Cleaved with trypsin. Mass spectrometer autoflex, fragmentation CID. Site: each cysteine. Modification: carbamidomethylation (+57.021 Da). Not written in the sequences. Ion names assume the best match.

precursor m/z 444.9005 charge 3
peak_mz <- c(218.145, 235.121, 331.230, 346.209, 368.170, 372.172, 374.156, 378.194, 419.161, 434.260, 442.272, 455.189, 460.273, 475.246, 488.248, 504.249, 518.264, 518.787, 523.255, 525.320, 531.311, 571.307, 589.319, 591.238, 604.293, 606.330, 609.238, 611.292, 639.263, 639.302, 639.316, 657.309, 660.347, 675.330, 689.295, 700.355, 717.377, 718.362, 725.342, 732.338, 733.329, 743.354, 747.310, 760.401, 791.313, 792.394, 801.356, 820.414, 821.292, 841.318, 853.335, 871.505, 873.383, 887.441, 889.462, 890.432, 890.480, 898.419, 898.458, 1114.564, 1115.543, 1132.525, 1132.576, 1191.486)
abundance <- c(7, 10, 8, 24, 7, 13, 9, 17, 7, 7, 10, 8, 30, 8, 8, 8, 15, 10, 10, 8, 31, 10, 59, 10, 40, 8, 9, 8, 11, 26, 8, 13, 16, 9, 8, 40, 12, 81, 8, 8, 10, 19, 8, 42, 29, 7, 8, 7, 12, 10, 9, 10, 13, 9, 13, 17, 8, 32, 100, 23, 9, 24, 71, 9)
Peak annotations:
- y5, 531.311
- y6, 660.347
- y8, 898.458
- y9 2+, 518.264
- y10, 1132.576
- y10 3+, 378.194
- y10-H2O, 1114.564
- y10-NH3, 1115.543
- int HTES, 455.189
- int PHHTES, 689.295
Candidate: SLPHHTESPSLK
Reliability: 55%
Alternative assignments: none
Measured neutral mass: 1331.680 Da